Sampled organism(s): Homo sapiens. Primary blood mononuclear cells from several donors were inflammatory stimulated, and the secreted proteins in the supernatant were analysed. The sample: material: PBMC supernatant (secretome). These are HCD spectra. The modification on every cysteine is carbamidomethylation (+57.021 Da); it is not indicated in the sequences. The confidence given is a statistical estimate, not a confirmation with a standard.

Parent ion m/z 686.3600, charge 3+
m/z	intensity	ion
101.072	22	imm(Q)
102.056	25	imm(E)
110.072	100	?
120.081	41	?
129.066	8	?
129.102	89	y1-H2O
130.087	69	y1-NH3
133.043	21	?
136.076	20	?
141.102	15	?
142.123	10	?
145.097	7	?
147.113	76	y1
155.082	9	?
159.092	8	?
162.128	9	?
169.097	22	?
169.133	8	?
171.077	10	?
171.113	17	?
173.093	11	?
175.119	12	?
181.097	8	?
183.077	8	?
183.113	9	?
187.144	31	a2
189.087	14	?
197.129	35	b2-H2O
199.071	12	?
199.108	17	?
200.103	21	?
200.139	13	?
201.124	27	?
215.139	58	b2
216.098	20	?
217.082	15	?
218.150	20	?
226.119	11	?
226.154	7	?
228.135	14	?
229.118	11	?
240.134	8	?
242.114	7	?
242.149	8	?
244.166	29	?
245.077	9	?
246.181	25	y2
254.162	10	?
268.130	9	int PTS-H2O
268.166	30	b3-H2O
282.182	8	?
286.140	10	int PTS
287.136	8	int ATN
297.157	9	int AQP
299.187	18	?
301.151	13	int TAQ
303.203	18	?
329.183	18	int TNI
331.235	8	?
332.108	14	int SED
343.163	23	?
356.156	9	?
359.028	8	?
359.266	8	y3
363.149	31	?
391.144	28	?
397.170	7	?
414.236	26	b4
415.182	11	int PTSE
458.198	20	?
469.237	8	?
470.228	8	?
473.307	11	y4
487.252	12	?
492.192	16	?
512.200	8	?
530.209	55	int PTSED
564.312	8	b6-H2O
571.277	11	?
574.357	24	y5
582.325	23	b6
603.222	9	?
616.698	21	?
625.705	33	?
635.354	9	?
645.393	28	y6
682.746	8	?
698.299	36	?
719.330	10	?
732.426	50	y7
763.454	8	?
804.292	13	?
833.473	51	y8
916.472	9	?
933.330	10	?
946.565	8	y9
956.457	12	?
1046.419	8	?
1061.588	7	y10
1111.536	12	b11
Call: LTAQPAPTSEDLTSATNIVK - 90%
Molecular formula: C88H149N23O33
Monoisotopic mass: 2056.0688 Da
Cleavages seen: 13 of 19
Protein: Alpha-2-macroglobulin (A2M, P01023)